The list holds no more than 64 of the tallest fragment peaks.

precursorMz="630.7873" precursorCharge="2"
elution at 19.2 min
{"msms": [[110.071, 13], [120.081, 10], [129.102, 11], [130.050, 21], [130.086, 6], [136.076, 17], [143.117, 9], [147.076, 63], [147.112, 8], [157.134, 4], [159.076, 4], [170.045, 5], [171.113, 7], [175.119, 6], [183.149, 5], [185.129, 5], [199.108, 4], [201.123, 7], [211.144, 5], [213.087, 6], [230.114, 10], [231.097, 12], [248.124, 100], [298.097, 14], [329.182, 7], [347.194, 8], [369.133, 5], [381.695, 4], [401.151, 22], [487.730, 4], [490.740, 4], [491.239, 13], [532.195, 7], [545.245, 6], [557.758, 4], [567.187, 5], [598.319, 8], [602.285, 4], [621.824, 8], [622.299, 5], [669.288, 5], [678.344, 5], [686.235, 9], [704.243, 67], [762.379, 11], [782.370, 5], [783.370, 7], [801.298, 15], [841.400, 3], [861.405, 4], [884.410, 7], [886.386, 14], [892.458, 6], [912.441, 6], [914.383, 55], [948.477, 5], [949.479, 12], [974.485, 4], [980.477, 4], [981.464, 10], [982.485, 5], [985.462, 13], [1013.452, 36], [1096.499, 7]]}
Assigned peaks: 147.076 (y1); 248.124 (y2); 347.194 (y3); 892.458 (y8); 298.097 (b2); 369.133 (b3); 532.195 (b4); 704.243 (b6); 801.298 (b7); 401.151 (b7²⁺); 914.383 (b8); 1013.452 (b9); 557.758 (b10²⁺); 130.050 (y1-NH3); 230.114 (y2-H2O); 231.097 (y2-NH3); 329.182 (y3-H2O); 686.235 (b6-H2O); 1096.499 (b10-H2O); 886.386 (a8); 985.462 (a9); 183.149 (int. PI-CO); 201.123 (int. VT); 211.144 (int. PI); 213.087 (int. DP); 110.071 (imm. H); 136.076 (imm. Y)
Top hit: HC[Carbamidomethyl]AYGDPIVTQ
Est. probability: 99%
PTMs: carbamidomethylation on C2 | Molecular formula: C54H81N15O18S | Monoisotopic mass: 1259.5605 Da | Mass error: -0.3 ppm | Cleavages seen: 8 of 10 | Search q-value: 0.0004 | Measured neutral mass: 1259.560 Da | Cleavage: one end was not made by the enzyme | Order not shown by the fragments: H1-C2, G5-D6

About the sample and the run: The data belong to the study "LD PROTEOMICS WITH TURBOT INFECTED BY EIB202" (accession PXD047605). Species sampled: Scophthalmus maximus. Conditions of this sample: material: liver lipid droplets; time: 48 hours post-injection; treatment: PBS injection (control). Digest: trypsin. Fragmentation by HCD; spectra measured on Q Exactive HF.